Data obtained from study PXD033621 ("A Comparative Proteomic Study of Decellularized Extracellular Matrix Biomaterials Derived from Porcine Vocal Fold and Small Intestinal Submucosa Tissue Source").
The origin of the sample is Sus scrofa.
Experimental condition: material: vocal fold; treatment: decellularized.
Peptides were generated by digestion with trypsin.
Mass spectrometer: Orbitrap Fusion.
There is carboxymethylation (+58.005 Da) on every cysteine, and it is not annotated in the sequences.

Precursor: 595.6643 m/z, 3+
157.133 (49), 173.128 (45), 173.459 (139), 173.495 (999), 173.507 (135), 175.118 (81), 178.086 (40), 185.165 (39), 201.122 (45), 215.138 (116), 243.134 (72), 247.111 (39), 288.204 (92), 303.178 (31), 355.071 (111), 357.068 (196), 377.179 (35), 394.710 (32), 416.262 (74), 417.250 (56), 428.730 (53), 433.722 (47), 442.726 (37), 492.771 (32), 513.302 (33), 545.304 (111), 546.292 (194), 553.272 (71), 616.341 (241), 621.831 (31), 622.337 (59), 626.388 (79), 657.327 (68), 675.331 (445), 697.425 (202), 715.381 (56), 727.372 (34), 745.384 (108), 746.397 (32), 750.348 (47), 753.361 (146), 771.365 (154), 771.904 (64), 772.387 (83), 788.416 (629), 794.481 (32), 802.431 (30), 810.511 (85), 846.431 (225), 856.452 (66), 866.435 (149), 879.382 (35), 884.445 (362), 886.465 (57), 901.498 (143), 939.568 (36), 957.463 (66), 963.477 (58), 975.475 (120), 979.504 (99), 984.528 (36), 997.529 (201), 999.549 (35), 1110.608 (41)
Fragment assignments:
175.12 y1 +R
303.18 y2 +Q
416.26 y3 +L
545.30 y4 +E
616.34 y5 +A
745.38 y6 +E
846.43 y7 +T
975.48 y8 +E
513.30 b5
626.39 b6 +L
697.43 b7 +A
810.51 b8 +I
727.37 y6-H2O
957.46 y8-H2O
Candidates:
1) LKAEALAIETEAELQR 0.99
Modifications: none | Elemental formula: C77H133N21O27 | Share of listed intensity explained: 20% | Precursor neutral mass: 1783.971 Da
Likely co-fragmented peptide: ELERENLLLEEELR [z=3] - b2 243.13, y2 288.20, y4 546.29, y5 675.33, b6 771.37, y6 788.42, b7 884.45, y7 901.50, b8 997.53